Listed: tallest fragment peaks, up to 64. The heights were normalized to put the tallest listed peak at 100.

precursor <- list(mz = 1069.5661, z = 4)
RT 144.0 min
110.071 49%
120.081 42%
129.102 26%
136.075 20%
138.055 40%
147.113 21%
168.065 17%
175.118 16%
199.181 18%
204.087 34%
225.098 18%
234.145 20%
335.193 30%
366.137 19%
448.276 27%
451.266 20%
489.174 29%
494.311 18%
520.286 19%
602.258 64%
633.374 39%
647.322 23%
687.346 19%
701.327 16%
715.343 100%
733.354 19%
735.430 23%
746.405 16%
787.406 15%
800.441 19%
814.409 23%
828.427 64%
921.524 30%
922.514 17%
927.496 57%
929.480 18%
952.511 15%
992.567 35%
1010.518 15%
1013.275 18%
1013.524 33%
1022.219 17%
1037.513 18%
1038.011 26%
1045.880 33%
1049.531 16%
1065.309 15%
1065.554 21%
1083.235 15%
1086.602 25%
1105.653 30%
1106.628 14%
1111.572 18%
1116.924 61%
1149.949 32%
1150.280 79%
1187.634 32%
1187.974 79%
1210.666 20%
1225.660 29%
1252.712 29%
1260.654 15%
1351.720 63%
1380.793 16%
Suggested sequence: LLSHC(triox)LLVTLASHHPADFTPAVHASLDKFLASVSTVLTSK 0.20; or LLSHC(triox)LLVTLASHHPADFTPAVHASLDKFIASVSTVLTSK 0.20; or something unlisted 0.60
Mass alone cannot separate the I and L versions.
Observed mass: 4274.235 Da
Peak identities (best match):
110.071 49% <immonium H>
120.081 42% <immonium F>
129.102 26% <y1-H2O>
136.075 20% <?>
138.055 40% <?>
147.113 21% <y1>
168.065 17% <?>
175.118 16% <?>
199.181 18% <a2>
204.087 34% <?>
225.098 18% <int. SH>
234.145 20% <y2>
335.193 30% <y3>
366.137 19% <?>
448.276 27% <y4>
451.266 20% <b4>
489.174 29% <int. LSHC(triox)>
494.311 18% <?>
520.286 19% <?>
602.258 64% <b5>
633.374 39% <?>
647.322 23% <?>
687.346 19% <a6>
701.327 16% <?>
715.343 100% <b6>
733.354 19% <?>
735.430 23% <y7>
746.405 16% <?>
787.406 15% <b14 2+>
800.441 19% <?>
814.409 23% <?>
828.427 64% <b7>
921.524 30% <y9>
922.514 17% <?>
927.496 57% <b8>
929.480 18% <?>
952.511 15% <?>
992.567 35% <y10>
1010.518 15% <b9-H2O>
1013.275 18% <?>
1013.524 33% <?>
1022.219 17% <?>
1037.513 18% <?>
1038.011 26% <?>
1045.880 33% <?>
1049.531 16% <?>
1065.309 15% <precursor-NH3 4+>
1065.554 21% <precursor-NH3 4+ 13C>
1083.235 15% <y31 3+>
1086.602 25% <?>
1105.653 30% <y11>
1106.628 14% <?>
1111.572 18% <?>
1116.924 61% <y32 3+>
1149.949 32% <y33 3+>
1150.280 79% <y33 3+ 13C>
1187.634 32% <y34 3+>
1187.974 79% <y34 3+ 13C>
1210.666 20% <?>
1225.660 29% <?>
1252.712 29% <y12>
1260.654 15% <?>
1351.720 63% <y26 2+>
1380.793 16% <y13>

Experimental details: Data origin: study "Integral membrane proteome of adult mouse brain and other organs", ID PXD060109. Species sampled: Mus musculus. Recorded for this sample: genotype: wild type; material: lung; extract: integral membrane fraction (carbonate-extracted); time: adult. Proteins were digested with trypsin.